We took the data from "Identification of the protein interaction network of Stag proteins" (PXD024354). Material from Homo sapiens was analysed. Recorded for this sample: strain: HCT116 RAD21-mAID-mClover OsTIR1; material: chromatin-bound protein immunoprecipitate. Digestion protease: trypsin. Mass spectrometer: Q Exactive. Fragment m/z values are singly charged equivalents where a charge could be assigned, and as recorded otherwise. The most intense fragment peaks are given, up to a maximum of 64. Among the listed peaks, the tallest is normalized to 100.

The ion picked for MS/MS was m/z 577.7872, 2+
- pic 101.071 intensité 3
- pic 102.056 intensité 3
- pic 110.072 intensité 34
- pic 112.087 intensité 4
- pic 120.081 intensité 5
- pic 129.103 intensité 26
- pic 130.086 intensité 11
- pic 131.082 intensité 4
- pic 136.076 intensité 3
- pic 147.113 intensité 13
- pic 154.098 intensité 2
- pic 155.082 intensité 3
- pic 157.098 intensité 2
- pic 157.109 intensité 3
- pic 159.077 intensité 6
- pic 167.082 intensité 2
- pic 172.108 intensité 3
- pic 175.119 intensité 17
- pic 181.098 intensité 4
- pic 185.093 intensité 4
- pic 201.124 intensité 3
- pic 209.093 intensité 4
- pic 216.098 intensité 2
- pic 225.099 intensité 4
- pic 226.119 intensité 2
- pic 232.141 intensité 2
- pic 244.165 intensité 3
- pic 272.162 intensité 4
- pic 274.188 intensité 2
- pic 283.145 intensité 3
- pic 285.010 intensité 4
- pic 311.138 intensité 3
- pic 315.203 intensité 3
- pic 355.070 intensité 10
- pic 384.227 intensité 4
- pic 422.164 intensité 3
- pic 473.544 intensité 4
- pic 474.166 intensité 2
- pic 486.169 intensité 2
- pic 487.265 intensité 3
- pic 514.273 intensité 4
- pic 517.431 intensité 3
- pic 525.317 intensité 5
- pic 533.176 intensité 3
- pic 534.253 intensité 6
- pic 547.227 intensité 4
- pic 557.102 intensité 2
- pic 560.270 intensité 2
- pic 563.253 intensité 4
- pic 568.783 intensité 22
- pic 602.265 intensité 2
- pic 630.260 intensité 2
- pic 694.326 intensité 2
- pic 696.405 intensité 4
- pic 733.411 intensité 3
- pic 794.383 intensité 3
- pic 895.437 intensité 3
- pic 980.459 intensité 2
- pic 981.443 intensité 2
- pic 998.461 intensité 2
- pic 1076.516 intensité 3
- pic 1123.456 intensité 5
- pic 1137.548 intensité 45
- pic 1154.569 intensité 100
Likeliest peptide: unassigned
Measured neutral mass: 1153.560 Da